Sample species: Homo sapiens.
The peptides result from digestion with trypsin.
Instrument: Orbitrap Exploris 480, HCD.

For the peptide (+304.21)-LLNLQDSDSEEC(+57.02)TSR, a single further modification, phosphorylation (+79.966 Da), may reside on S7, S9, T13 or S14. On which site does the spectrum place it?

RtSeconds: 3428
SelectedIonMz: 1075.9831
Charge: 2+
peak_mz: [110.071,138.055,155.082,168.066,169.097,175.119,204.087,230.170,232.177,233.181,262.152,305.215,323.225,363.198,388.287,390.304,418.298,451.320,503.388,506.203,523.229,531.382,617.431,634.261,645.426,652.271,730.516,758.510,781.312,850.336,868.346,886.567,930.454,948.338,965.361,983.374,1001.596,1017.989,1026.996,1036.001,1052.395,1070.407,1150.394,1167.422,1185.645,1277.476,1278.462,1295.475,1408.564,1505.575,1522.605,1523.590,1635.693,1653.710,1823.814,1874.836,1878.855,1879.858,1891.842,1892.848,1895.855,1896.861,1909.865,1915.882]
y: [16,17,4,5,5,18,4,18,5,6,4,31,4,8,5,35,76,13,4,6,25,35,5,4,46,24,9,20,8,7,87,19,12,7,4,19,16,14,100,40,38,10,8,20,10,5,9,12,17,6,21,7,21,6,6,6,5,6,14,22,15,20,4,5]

There is a fit between y7 at 868.346 and y8 at 983.374 and S7, and none between y7 at 868.346 and y8 at 983.374 and S9. The site that agrees with y4 at 523.229, y5 at 652.271 and y7 at 868.346 is S7 and not T13. ion(s): y4 at 523.229, y5 at 652.271 and y7 at 868.346 | fits: S7 | does not fit: S14. The site turns out to be S7: (+304.21)-LLNLQDS(+79.97)DSEEC(+57.02)TSR.

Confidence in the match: 0.98
Peak assignments:
175.12  y1
262.15  y2
305.22  whole tag
363.20  y3
390.30  a1
418.30  b1
503.39  a2
506.20  y4-17
523.23  y4
531.38  b2
617.43  a3
634.26  y5-18
645.43  b3
652.27  y5
730.52  a4
758.51  b4
781.31  y6
850.34  y7-18
868.35  y7
886.57  b5
965.36  y8-18
983.37  y8
1001.60  b6
1027.00  precursor-98^2+
1052.40  y9-98
1167.42  y10-98
1185.65  b8-98
1295.48  y11-98
1408.56  y12-98
1522.61  y13-98
1635.69  y14-98
1878.86  b14-98
1879.86  b14-98 M+1